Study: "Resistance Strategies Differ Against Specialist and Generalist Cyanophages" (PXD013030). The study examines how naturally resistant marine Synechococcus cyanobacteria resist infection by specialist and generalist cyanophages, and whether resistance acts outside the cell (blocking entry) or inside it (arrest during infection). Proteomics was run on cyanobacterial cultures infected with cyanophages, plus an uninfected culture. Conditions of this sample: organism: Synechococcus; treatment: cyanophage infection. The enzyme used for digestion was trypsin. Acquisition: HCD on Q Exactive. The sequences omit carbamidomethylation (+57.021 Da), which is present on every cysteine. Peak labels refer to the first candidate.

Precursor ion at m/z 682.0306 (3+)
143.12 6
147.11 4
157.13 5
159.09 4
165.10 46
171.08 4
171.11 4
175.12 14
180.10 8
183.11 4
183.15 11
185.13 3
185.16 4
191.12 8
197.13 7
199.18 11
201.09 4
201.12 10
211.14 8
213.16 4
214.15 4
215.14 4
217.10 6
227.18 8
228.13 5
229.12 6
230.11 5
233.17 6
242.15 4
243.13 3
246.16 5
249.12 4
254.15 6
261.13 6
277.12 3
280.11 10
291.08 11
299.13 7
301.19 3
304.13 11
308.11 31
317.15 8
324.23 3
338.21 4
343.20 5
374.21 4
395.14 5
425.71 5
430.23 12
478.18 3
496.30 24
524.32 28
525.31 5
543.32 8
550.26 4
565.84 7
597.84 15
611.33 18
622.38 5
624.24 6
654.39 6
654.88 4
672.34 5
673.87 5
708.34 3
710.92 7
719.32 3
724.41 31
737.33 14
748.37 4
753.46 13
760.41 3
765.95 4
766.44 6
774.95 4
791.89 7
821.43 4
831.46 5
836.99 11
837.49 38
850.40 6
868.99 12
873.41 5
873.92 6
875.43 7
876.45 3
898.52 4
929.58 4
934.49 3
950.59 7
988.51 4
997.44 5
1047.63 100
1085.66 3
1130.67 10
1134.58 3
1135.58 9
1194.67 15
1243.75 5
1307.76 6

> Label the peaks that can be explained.
157.13 [internal LA-CO]; 175.12 [y1]; 183.15 [internal PL-CO]; 185.13 [internal LA]; 199.18 [internal LL-CO]; 201.12 [internal ID-CO]; 211.14 [internal PL]; 214.15 [internal QL-CO]; 227.18 [internal LL]; 229.12 [internal ID]; 230.11 [internal TQ]; 242.15 [internal QL]; 246.16 [y2]; 261.13 [internal LM[Oxidation]]; 280.11 [a2]; 299.13 [internal STQ-H2O]; 308.11 [b2]; 317.15 [internal STQ]; 324.23 [internal PLL]; 343.20 [internal TQL]; 374.21 [internal LLM[Oxidation]]; 395.14 [b3]; 430.23 [internal STQL]; 478.18 [b4-H2O]; 496.30 [y4]; 524.32 [y9++]; 565.84 [y10-CH4SO++]; 597.84 [y10++]; 611.33 [y5]; 624.24 [b5]; 710.92 [y12++]; 719.32 [b6-H2O]; 724.41 [y6]; 737.33 [b6]; 765.95 [y13-H2O++]; 766.44 [y13-NH3++]; 774.95 [y13++]; 836.99 [y15-CH4SO++]; 837.49 [y7]; 868.99 [y15++]; 950.59 [y8]; 997.44 [b8]; 1047.63 [y9]; 1130.67 [y10-CH4SO]; 1194.67 [y10]; 1243.75 [y11-CH4SO]; 1307.76 [y11]

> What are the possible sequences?
* FCSTQLLM[Oxidation]PLLIDHLAR, probability 0.99

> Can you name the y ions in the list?
y1, y2, y4, y5, y6, y7, y8, y9, y10, y11, y12, y13 and y15.

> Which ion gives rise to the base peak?
At m/z 1047.63: y9, corresponding to the last 9 residues (PLLIDHLAR), charge 1+.

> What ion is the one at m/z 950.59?
The identity of the m/z 950.59 peak is y8: the last 8 residues (LLIDHLAR), charge 1+.